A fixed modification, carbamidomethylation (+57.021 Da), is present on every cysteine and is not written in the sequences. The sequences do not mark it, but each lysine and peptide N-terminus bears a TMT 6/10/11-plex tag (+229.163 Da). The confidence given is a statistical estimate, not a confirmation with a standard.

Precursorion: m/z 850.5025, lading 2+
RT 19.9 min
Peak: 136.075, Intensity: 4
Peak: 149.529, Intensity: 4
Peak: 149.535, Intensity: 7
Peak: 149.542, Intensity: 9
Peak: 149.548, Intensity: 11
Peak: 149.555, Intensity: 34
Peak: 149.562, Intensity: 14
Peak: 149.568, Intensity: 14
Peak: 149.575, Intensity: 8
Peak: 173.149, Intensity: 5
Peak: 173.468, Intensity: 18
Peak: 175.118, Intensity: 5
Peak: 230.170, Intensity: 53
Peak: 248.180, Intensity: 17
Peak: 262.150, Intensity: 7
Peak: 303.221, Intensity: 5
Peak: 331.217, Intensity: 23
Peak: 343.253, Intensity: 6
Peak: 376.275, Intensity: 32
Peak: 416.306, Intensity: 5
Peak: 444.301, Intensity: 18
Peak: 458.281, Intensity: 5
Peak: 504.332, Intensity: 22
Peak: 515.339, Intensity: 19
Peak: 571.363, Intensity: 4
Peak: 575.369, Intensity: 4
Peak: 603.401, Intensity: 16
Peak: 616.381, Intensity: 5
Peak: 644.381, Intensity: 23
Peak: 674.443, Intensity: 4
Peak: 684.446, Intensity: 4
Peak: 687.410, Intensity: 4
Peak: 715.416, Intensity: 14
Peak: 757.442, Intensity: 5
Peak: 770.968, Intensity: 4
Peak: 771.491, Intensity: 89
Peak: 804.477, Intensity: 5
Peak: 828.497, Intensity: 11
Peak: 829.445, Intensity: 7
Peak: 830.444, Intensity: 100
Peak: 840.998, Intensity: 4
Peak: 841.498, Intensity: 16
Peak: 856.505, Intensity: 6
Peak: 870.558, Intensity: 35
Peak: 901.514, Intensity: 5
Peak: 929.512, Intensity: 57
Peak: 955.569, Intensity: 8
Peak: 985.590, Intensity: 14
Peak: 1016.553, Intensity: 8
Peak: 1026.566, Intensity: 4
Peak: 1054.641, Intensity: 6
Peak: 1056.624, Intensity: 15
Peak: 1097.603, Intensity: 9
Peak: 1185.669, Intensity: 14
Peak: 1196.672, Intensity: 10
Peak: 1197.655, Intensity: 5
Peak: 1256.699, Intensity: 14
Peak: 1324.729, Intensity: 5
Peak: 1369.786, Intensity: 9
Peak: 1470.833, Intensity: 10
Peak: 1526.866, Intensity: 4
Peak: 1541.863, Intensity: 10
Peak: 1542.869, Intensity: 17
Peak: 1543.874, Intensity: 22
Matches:
1. TLAEADVPAVQK (99%)
Elemental formula: C70[13C]8H132N16[15N]2O23
Monoisotopic mass: 1698.9922 Da
Mass error: -1.0 ppm
Explained intensity: 66%
Cleavages seen: 11 of 11
From protein: Signal recognition particle subunit SRP72 (CTHT_0028810, G0S7U1)
Taxon: Chaetomium thermophilum
Neutral mass: 1698.990 Da
Order not fixed by the main ion series: none
Peak annotations: 376.275 [y1], 504.332 [y2], 603.401 [y3], 674.443 [y4], 771.491 [y5], 870.558 [y6], 985.590 [y7], 1056.624 [y8], 1185.669 [y9], 1256.699 [y10], 1369.786 [y11], 331.217 [b1], 444.301 [b2], 515.339 [b3], 644.381 [b4], 715.416 [b5], 830.444 [b6], 929.512 [b7], 1026.566 [b8], 1097.603 [b9], 1196.672 [b10], 1324.729 [b11], 303.221 [a1], 416.306 [a2], 901.514 [a7], 841.498 [precursor-18^2], 230.170 [cleaved tag]

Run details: The biological source of the sample is Thermochaetoides thermophila. Conditions of this sample: strain: CGMCC 3.17990; material: mycelium; medium: CCM medium; time: 3 days growth; temperature: 30, 50 and 55 °C mixed in one TMT set; fraction: 16. Cleaved with trypsin. The instrument was Q Exactive Plus, and the fragmentation method was HCD.